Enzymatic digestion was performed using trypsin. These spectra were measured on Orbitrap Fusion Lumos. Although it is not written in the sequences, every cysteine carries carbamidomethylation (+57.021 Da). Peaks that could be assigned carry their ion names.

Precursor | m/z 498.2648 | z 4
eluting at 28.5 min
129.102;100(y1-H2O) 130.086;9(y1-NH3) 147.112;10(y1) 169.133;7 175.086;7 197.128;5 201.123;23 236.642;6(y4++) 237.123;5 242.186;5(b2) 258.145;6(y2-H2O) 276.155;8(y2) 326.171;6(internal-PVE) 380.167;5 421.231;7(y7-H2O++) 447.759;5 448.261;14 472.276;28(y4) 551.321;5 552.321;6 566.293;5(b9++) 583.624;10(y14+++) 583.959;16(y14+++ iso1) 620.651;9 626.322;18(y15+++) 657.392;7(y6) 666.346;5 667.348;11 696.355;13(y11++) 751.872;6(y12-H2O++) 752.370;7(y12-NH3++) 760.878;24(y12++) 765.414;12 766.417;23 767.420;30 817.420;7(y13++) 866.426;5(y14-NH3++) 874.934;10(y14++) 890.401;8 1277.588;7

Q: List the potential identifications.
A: LKDLEFRDNW[Oxidation]GKPVEK
Probability correct: 90%

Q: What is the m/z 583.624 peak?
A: The annotation at m/z 583.624 is y14+++, which stands for the last 14 residues (DLEFRDNWGKPVEK), charge 3+.

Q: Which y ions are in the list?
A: y1, y2, y4, y6, y11, y12, y13, y14 and y15.

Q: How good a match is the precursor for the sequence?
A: Error in ppm: -0.9 (calculated m/z 498.2653).

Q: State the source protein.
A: Uncharacterized protein (CTI16_00195, A0AAJ3RGZ3), residues 231 to 246; the same sequence is also encoded elsewhere (other genes: 2).